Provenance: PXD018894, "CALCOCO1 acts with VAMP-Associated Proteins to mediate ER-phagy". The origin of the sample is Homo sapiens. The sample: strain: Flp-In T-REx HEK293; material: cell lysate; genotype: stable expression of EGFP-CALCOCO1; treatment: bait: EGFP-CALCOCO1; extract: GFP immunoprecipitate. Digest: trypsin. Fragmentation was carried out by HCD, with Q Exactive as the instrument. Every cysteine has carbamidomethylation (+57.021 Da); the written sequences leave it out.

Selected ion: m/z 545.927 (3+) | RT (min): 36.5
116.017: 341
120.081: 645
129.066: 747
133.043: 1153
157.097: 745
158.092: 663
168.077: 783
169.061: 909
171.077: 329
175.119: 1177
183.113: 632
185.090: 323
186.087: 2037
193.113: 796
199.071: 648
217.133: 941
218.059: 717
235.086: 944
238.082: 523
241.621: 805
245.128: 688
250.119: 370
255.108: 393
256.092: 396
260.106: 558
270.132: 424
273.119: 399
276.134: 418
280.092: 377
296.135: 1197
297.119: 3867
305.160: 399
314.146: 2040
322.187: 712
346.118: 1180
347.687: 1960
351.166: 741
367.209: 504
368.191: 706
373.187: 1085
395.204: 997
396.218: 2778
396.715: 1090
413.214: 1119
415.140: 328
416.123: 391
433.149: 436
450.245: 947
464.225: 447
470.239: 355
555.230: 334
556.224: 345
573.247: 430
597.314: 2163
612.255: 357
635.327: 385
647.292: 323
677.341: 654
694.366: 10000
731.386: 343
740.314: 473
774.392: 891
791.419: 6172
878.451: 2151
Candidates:
1. QGQVCGQSPPFQFR (confidence 0.99)
Mods: only the fixed ones | Formula: C71H106N22O21S | Intensity explained: 77% | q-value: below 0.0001 | Species: Homo sapiens | Measured neutral mass: 1634.759 Da | Residues whose order the peaks leave open: Q1-G2, G6-Q7
Labelled peaks: 120.08 (immonium F); 133.04 (immonium C(cam)); 157.10 (internal SP-CO); 158.09 (a2); 168.08 (b2-H2O); 169.06 (b2-NH3); 175.12 (y1); 185.09 (internal SP); 186.09 (b2); 217.13 (internal PF-CO); 218.06 (internal CG); 245.13 (internal PF); 255.11 (internal GQS-H2O); 260.11 (internal VC); 273.12 (internal GQS); 276.13 (internal FQ); 296.14 (b3-H2O); 297.12 (b3-NH3); 305.16 (y2-NH3); 314.15 (b3); 322.19 (y2); 346.12 (internal CGQ); 347.69 (y5 2+); 373.19 (internal PFQ); 395.20 (b4-H2O); 413.21 (b4); 433.15 (internal CGQS); 450.25 (y3); 470.24 (internal PPFQ); 555.23 (b5-H2O); 556.22 (b5-NH3); 573.25 (b5); 597.31 (y4); 612.26 (b6-H2O); 677.34 (y5-NH3); 694.37 (y5); 740.31 (b7-H2O); 774.39 (y6-NH3); 791.42 (y6); 878.45 (y7)